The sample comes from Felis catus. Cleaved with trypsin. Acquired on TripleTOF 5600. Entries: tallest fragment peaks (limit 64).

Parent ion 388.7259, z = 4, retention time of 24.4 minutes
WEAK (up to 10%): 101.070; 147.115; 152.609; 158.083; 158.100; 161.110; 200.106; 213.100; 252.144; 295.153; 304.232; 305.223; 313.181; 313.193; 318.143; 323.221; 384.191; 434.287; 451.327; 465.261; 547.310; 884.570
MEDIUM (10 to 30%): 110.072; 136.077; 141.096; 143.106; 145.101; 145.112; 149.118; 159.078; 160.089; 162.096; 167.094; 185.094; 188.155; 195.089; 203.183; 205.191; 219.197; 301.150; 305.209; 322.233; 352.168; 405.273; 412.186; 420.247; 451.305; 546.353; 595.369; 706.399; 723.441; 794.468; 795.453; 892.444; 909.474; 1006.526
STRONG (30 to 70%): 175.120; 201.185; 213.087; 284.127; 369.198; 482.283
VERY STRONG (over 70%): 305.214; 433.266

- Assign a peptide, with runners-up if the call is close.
  1. (itraq8)-QLPDAQILGHR (0.99)

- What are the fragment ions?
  {"y1": 175.120, "y3": 369.198, "y4": 482.283, "y5": 595.369, "y7": 794.468, "y8": 909.474, "y9": 1006.526, "b1": 433.266, "b2": 546.353, "y2-NH3": 295.153, "y3-NH3": 352.168, "y4-NH3": 465.261, "y6-NH3": 706.399, "a1": 405.273, "immonium Q": 101.070, "immonium H": 110.072, "intact tag": 305.214}

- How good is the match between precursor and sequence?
  The calculated m/z comes out at 388.7282, for an error of -5.8 ppm.

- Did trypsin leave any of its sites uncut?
  No site was missed.

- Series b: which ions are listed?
  b1 and b2.